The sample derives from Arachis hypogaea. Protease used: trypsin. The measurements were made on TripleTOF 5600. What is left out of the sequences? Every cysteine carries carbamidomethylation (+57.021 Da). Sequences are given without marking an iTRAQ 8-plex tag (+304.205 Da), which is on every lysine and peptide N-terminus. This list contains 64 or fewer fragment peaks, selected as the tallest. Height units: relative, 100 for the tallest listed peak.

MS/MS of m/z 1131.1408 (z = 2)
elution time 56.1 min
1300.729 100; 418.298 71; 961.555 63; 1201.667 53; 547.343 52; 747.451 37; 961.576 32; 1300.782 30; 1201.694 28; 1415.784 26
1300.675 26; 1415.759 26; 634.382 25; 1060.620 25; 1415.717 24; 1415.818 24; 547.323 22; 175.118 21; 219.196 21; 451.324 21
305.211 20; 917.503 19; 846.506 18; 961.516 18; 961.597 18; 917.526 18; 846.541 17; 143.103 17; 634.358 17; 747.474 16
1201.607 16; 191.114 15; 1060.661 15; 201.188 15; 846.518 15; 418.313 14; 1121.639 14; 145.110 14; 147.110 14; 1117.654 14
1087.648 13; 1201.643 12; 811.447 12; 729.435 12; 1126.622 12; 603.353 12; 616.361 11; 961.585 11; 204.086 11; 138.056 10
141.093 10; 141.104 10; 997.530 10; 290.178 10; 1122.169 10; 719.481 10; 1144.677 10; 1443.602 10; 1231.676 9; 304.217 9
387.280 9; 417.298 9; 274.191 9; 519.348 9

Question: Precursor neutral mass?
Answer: The m/z less the proton mass (1.00728), all multiplied by 2, is 2260.267 Da.

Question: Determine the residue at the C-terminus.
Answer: Arginine, symbol R.

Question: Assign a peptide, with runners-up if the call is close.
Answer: IESLVDVGGGLGGSLSEIVR 0.99

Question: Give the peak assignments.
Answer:
- y14, 1300.729
- b1, 418.298
- b6, 961.555
- b2, 547.343
- b4, 747.451
- y15, 1415.759
- b3, 634.382
- b7, 1060.620
- y1, 175.118
- tag ion, 305.211
- y9, 917.503
- b5, 846.518
- b8, 1117.654
- y13, 1201.643
- b4-18, 729.435
- y12-18, 1126.622
- y5, 603.353
- b3-18, 616.361
- b10, 1231.676
- y2, 274.191
- a2, 519.348

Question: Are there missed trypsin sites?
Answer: Missed cleavages: none.

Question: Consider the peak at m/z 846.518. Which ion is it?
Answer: It is b5 at m/z 846.518: the first 5 residues (IESLV), charge 1+.